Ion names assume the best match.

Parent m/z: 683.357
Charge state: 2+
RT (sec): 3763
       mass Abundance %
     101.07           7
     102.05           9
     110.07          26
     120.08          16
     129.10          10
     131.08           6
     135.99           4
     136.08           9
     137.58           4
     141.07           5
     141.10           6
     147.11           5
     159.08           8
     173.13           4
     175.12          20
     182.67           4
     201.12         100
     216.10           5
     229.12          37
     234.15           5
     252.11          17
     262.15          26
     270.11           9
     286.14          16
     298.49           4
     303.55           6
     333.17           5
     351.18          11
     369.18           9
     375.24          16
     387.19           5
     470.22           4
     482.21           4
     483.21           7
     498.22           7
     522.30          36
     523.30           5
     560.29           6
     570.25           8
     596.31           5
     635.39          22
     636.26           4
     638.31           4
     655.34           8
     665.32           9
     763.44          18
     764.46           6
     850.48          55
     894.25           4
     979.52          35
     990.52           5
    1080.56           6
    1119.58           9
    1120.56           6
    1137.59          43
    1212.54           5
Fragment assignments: 201.12 = a2 | 850.48 = y7 | 1137.59 = y10 | 229.12 = b2 | 522.30 = y4 | 979.52 = y8 | 262.15 = y2 | 635.39 = y5 | 175.12 = y1 | 763.44 = y6 | 120.08 = imm(F) | 286.14 = b3 | 375.24 = y3 | 369.18 = b4-H2O | 1119.58 = y10-H2O | 102.05 = imm(E) | 159.08 = int(GT) | 101.07 = imm(Q) | 498.22 = b5-H2O | 560.29 = y10-H2O++ | 1120.56 = y10-NH3 | 1080.56 = y9 | 131.08 = int(GT-CO) | 141.07 = int(GT-H2O) | 387.19 = b4 | 216.10 = int(SQ)
Putative peptide: DLGTESQIFISR
Est. probability: 99%
PTMs: none; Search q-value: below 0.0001; Species: Bos taurus; Measured neutral mass: 1364.699 Da; Order not fixed by the main ion series: D1-L2

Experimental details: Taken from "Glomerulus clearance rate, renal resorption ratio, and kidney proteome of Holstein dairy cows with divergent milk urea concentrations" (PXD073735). Sample organism: Bos taurus. The protease used was trypsin. MS used: Q Exactive HF.